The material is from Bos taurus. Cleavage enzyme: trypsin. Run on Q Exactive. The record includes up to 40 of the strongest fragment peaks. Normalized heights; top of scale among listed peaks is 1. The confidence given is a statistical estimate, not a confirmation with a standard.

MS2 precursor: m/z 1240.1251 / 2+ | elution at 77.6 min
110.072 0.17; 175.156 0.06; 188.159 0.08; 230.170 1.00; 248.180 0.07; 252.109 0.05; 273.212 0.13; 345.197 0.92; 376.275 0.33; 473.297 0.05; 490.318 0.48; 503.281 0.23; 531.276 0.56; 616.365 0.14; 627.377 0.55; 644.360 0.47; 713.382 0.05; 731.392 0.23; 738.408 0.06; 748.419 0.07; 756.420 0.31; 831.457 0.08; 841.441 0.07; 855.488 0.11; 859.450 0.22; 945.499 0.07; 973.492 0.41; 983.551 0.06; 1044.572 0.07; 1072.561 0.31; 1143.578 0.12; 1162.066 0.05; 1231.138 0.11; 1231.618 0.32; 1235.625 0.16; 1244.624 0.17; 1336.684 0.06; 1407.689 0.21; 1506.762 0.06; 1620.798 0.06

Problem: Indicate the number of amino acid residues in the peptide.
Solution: It has 16 residues.

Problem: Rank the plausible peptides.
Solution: (+229.16)-DWLSQNVYTC(+57.02)QVEHNK(+229.16) [0.99]

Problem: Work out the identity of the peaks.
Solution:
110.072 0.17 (Imm-H); 175.156 0.06 (n/a); 188.159 0.08 (n/a); 230.170 1.00 (intact tag); 248.180 0.07 (n/a); 252.109 0.05 (HN internal); 273.212 0.13 (n/a); 345.197 0.92 (b1); 376.275 0.33 (y1); 473.297 0.05 (y2-NH3); 490.318 0.48 (y2); 503.281 0.23 (a2); 531.276 0.56 (b2); 616.365 0.14 (a3); 627.377 0.55 (y3); 644.360 0.47 (b3); 713.382 0.05 (b4-H2O); 731.392 0.23 (b4); 738.408 0.06 (y4-H2O); 748.419 0.07 (n/a); 756.420 0.31 (y4); 831.457 0.08 (a5); 841.441 0.07 (b5-H2O); 855.488 0.11 (y5); 859.450 0.22 (b5); 945.499 0.07 (a6); 973.492 0.41 (b6); 983.551 0.06 (y6); 1044.572 0.07 (a7); 1072.561 0.31 (b7); 1143.578 0.12 (y7); 1162.066 0.05 (n/a); 1231.138 0.11 (n/a); 1231.618 0.32 (precursor-NH3 2+); 1235.625 0.16 (b8); 1244.624 0.17 (y8); 1336.684 0.06 (b9); 1407.689 0.21 (y9); 1506.762 0.06 (y10); 1620.798 0.06 (y11)

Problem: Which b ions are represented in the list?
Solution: b1, b2, b3, b4, b5, b6, b7, b8 and b9.

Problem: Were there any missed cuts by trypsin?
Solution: The peptide contains none.

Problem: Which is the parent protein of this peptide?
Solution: Ig-like domain-containing protein (G5E5T5), residues 244 to 259; it is shared, with other genes numbering 3.

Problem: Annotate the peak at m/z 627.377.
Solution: The annotation at m/z 627.377 is y3, which stands for the last 3 residues (HNK), charge 1+.